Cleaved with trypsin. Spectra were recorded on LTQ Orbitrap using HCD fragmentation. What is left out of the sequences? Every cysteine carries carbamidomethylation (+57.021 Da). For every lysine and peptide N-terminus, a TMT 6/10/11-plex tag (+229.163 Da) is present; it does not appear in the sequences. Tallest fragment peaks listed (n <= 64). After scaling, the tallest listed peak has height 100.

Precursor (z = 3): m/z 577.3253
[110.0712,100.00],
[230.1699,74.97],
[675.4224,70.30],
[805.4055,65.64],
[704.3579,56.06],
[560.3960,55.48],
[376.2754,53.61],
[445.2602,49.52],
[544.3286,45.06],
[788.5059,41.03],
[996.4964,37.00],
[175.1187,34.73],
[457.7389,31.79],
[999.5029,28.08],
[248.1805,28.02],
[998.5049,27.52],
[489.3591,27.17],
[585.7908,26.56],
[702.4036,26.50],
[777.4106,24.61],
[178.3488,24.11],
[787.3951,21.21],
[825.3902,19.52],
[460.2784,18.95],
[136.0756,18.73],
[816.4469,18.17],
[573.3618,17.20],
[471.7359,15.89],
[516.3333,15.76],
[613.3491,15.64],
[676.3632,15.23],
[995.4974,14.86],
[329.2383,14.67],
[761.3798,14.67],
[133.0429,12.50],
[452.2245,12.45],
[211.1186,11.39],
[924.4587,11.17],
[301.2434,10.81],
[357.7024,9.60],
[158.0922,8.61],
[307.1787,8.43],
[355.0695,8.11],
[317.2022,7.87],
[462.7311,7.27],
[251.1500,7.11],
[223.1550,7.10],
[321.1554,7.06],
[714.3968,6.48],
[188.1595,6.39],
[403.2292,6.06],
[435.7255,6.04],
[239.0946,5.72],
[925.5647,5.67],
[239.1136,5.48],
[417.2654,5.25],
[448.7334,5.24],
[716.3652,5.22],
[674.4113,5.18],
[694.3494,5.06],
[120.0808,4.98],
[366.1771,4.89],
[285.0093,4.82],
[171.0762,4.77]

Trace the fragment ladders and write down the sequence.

A neutral mass of 1728.954 Da follows from the precursor at m/z 577.3253 with charge 3+.

Take water plus a proton (19.018) as the start and read the y series from the C-terminus:
y1 376.2754: +357.2576 = K(+229.16)
y2 489.3591: +113.0837 = L/I
y3 560.3960: +71.0369 = A
y4 675.4224: +115.0264 = D
y5 788.5059: +113.0835 = L/I
y6 925.5647: +137.0588 = H
Step from the final y ion to the whole peptide (MH+): 804.40 = residues left unassigned

b ladder, starting at 1.007 for a proton, read from the N-terminus:
b1 317.2022: +316.1949 = S with the terminal +229.16
b2 445.2602: +128.0580 = Q
b3 544.3286: +99.0684 = V
b4 704.3579: +160.0293 = C(+57.02)
b5 805.4055: +101.0476 = T

Match = SQVCTHLDALK, mass (calc.) = 1728.960 Da. Caveat: nothing in these steps tells L from I.

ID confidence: high, 99%
Ion assignments: imm(H) at 110.0712, tag ion at 230.1699, y4 at 675.4224, b5 at 805.4055, b4 at 704.3579, y3 at 560.3960, y1 at 376.2754, b2 at 445.2602, b3 at 544.3286, y5 at 788.5059, y2 at 489.3591, b8^2 at 585.7908, a5 at 777.4106, b5-18 at 787.3951, b6^2 at 471.7359, a3 at 516.3333, a4 at 676.3632, imm(C(cam)) at 133.0429, internal TH-28 at 211.1186, b6-18 at 924.4587, b1 at 317.2022, b6-18^2 at 462.7311, internal HL at 251.1500, internal HL-28 at 223.1550, y6 at 925.5647, internal TH at 239.1136, a2 at 417.2654, internal HLD at 366.1771